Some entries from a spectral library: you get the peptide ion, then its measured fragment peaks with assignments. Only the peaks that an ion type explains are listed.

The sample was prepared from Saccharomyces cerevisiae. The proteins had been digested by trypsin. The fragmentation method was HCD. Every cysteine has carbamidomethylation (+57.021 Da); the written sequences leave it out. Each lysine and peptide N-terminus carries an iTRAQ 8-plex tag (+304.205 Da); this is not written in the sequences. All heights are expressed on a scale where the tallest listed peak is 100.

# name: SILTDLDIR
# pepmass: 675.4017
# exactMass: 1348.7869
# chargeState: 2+
| m/z | int | Ion |
| ---: | ---: | ---: |
| 288.2029 | 100 | y_2+ |
| 175.1188 | 28 | y_1+ |
| 516.3139 | 11 | y_4+ |
| 392.2463 | 11 | b_1+ |
| 271.1763 | 10 | y_2-NH3+ |
| 505.3306 | 10 | b_2+ |
| 834.4893 | 7 | b_5+ |
| 618.4147 | 5 | b_3+ |
| 158.0921 | 3 | y_1-NH3+ |
| 386.2032 | 3 | y_3-NH3+ |
| 477.3344 | 3 | a_2+ |
| 330.1650 | 3 | internal LTD |
| 719.4612 | 2 | b_4+ |
| 845.4723 | 2 | y_7+ |
| 443.2489 | 2 | internal ILTD |
Estimated confidence: firm